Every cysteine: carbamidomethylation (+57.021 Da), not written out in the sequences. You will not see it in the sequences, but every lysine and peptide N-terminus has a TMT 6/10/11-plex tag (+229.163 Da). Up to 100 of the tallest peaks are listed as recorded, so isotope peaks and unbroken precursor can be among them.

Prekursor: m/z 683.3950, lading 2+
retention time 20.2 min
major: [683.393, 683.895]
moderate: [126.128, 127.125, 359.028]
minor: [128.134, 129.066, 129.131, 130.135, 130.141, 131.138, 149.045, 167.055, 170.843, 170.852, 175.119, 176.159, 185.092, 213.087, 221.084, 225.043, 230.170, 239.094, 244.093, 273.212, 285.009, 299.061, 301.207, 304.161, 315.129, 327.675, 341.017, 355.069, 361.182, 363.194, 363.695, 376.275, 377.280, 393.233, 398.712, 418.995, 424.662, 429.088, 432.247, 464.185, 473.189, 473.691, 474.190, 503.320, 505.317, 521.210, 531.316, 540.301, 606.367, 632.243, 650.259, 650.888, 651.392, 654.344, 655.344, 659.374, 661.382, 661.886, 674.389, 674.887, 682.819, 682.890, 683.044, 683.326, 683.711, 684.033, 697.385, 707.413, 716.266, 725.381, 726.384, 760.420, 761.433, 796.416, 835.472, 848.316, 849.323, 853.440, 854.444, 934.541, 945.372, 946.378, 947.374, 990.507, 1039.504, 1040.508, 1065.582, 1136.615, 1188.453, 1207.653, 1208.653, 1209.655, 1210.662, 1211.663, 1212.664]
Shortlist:
1. AMVQTTEK (99%)
Elemental formula: C53[13C]8H106N12[15N]2O18S | Share of listed intensity explained: 59% | Cleavages seen: 7 of 7 | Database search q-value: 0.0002 | Organism: Oceanidesulfovibrio marinus | Neutral mass: 1364.775 Da | Stretches of unproven order: none
Fragment ions:
mz,ion
126.128,tag reporter
127.125,tag reporter
128.134,tag reporter
129.131,tag reporter
130.135,tag reporter
130.141,tag reporter
131.138,tag reporter
230.170,whole tag
273.212,a1
301.207,b1
376.275,y1
377.280,y1 isotope
432.247,b2
503.320,a3
505.317,y2
531.316,b3
606.367,y3
659.374,b4
674.389,precursor-H2O++
674.887,precursor-H2O++ isotope
683.393,precursor++
683.895,precursor++ isotope
707.413,y4
760.420,b5
835.472,y5
934.541,y6
990.507,b7
1065.582,y7

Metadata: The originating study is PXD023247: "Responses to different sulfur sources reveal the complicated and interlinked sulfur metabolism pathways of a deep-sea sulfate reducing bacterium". Derived from Oceanidesulfovibrio marinus. Sample details: run type: fraction series; strain: CS1; material: cells. For digestion, trypsin was used. Mass spectrometer Q Exactive Plus, fragmentation HCD.